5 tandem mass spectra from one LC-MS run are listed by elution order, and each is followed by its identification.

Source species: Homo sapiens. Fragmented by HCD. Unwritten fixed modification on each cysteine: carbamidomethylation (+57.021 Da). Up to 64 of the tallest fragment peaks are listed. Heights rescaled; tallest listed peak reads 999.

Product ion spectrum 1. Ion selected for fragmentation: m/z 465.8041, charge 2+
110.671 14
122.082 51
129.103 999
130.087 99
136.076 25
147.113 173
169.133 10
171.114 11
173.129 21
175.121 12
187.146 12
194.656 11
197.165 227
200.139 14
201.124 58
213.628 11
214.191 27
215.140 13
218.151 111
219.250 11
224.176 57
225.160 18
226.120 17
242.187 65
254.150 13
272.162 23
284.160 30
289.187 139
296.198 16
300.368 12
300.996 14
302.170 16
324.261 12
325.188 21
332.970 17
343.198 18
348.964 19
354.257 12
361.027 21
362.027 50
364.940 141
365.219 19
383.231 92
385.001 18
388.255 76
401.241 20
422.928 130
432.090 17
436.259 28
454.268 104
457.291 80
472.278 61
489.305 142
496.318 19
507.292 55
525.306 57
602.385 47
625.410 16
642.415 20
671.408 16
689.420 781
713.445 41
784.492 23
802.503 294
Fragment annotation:
y1 147.11
y2 218.15
y3 289.19
y4 388.26
y5 489.31
y6 602.39
y7 689.42
y8 802.50
b2 242.19
b6 642.42
b7 713.45
b8 784.49
y1-H2O 129.10
y1-NH3 130.09
y2-H2O 200.14
y2-NH3 201.12
y3-NH3 272.16
y5-NH3 472.28
y7-H2O 671.41
b2-H2O 224.18
b2-NH3 225.16
a2 214.19
precursor-NH3²⁺ 457.29
VA internal 171.11
LT-CO internal 187.15
LT internal 215.14
SLT-H2O internal 284.16
SLT internal 302.17
TVAA internal 343.20
SLTV internal 401.24
Proposed sequence: KISLTVAAK
Estimated confidence: 99%
Could also be: n/a
Molecular formula: C42H79N11O12
Precursor mass error: +2.9 ppm
Explained intensity: 73%
Protein: Reticulophagy regulator 1 (RETREG1, Q9H6L5)
Protein's organism: Homo sapiens

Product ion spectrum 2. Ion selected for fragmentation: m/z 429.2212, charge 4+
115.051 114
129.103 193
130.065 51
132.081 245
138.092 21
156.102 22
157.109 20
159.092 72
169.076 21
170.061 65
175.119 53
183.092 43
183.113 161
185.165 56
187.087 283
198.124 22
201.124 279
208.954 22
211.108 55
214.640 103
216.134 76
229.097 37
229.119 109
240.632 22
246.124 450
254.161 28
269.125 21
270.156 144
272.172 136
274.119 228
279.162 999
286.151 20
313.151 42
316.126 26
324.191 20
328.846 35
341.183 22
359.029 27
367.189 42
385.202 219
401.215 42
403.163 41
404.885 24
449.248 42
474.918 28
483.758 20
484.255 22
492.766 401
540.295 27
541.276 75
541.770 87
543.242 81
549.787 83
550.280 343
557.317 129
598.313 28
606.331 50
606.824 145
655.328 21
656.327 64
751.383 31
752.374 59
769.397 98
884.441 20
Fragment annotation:
y1 175.12
y2 272.17
y3²⁺ 214.64
y4 557.32
y4²⁺ 279.16
y6 769.40
y6²⁺ 385.20
y7²⁺ 449.25
y8²⁺ 492.77
y8³⁺ 328.85
y9²⁺ 550.28
y9³⁺ 367.19
y10²⁺ 606.82
y10³⁺ 404.89
b2 274.12
b3 403.16
y1-H2O 157.11
y2-H2O 254.16
y4-NH3 540.30
y4-H2O²⁺ 270.16
y6-H2O 751.38
y6-NH3 752.37
y8-H2O²⁺ 483.76
y8-NH3²⁺ 484.26
y9-H2O²⁺ 541.28
y9-NH3²⁺ 541.77
y10-NH3²⁺ 598.31
a2 246.12
SK-H2O internal 198.12
EV-CO internal 201.12
EV-H2O internal 211.11
SK internal 216.13
EV internal 229.12
ER internal 286.15
KPD internal 341.18
W immonium 159.09
Proposed sequence: SWEVIN[Deamidated]SKPDERPR
Estimated confidence: 98%
Could also be: n/a
Molecular formula: C74H116N22O25
Precursor mass error: +4.4 ppm
Explained intensity: 71%
Protein: Reticulophagy regulator 1 (RETREG1, Q9H6L5)
Protein's organism: Homo sapiens

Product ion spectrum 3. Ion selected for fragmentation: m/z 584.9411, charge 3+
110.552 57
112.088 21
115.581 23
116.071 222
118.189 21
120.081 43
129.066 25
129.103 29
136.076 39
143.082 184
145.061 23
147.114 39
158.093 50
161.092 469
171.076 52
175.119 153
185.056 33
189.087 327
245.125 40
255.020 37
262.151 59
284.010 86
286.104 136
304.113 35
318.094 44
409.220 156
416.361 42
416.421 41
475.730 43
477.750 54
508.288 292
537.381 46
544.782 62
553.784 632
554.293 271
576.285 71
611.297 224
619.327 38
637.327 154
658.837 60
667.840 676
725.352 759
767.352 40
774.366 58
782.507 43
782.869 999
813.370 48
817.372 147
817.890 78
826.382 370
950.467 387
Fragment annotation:
y1 175.12
y2 262.15
y3 409.22
y4 508.29
y5 637.33
y8 950.47
y8²⁺ 475.73
y9²⁺ 553.78
y10²⁺ 611.30
y11²⁺ 667.84
y12²⁺ 725.35
y13²⁺ 782.87
y14²⁺ 826.38
b2 189.09
b3 304.11
y1-NH3 158.09
y2-NH3 245.13
y9-H2O²⁺ 544.78
y11-H2O²⁺ 658.84
y14-H2O²⁺ 817.37
b2-H2O 171.08
b3-H2O 286.10
a2 161.09
SDD internal 318.09
R-NH3 immonium 112.09
F immonium 120.08
Proposed sequence: TSDDLDRPSEEVFSR
Estimated confidence: 99%
Could also be: n/a
Molecular formula: C72H113N21O30
Precursor mass error: +3.0 ppm
Explained intensity: 79%
Protein: Reticulophagy regulator 1 (RETREG1, Q9H6L5)
Protein's organism: Homo sapiens

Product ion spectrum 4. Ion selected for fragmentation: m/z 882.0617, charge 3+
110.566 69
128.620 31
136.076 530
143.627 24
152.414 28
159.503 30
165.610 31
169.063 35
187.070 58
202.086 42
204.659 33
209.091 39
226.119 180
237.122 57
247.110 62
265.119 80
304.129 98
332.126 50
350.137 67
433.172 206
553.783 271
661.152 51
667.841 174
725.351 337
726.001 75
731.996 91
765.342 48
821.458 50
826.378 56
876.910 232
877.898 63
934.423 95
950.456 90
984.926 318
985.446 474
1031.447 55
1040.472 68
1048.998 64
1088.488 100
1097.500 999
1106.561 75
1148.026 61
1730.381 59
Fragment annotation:
y8 950.46
y9 1106.56
y9²⁺ 553.78
y11²⁺ 667.84
y12²⁺ 725.35
y14²⁺ 826.38
y15²⁺ 876.91
y16²⁺ 934.42
y17²⁺ 984.93
y19²⁺ 1097.50
y20²⁺ 1148.03
b2 187.07
b3 350.14
y18-NH3²⁺ 1040.47
y19-H2O²⁺ 1088.49
b2-H2O 169.06
b3-H2O 332.13
b4-H2O 433.17
PQ internal 226.12
YT-CO internal 237.12
YT-H2O internal 247.11
YT internal 265.12
Y immonium 136.08
Proposed sequence: EGYTPQTDTSDDLDRPSEEVFSR
Estimated confidence: 99%
Could also be: n/a
Molecular formula: C110H166N30O46
Precursor mass error: +2.3 ppm
Explained intensity: 74%
Protein: Reticulophagy regulator 1 (RETREG1, Q9H6L5)
Protein's organism: Homo sapiens

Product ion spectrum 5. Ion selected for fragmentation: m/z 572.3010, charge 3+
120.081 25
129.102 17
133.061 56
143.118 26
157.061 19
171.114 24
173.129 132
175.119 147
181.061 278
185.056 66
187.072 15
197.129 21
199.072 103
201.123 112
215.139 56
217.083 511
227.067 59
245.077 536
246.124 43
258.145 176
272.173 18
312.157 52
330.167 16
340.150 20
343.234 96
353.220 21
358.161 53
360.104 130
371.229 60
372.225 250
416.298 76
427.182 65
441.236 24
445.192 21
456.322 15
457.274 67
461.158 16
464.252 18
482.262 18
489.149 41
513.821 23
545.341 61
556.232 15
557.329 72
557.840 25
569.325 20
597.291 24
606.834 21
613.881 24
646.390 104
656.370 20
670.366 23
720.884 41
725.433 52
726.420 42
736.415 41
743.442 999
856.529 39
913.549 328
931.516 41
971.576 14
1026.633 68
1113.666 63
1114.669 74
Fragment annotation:
y1 175.12
y3 416.30
y4 545.34
y5 646.39
y6 743.44
y6²⁺ 372.23
y7 856.53
y8 913.55
y8²⁺ 457.27
y9 1026.63
y9²⁺ 513.82
y10 1113.67
y11²⁺ 613.88
b2 245.08
b3 360.10
b4 489.15
y6-H2O 725.43
y6-NH3 726.42
b2-H2O 227.07
a2 217.08
LG-CO internal 143.12
LG internal 171.11
LS-CO internal 173.13
LS internal 201.12
SLG internal 258.15
ELS-H2O internal 312.16
ELS internal 330.17
DEL-H2O internal 340.15
ELK-H2O internal 353.22
DEL internal 358.16
ELK internal 371.23
LPTE internal 441.24
DELS internal 445.19
y10 13C 1114.67
Proposed sequence: DEDELSLGLPTELKR
Estimated confidence: 99%
Could also be: n/a
Molecular formula: C73H123N19O28
Precursor mass error: +1.6 ppm
Explained intensity: 77%
Protein: Reticulophagy regulator 1 (RETREG1, Q9H6L5)
Protein's organism: Homo sapiens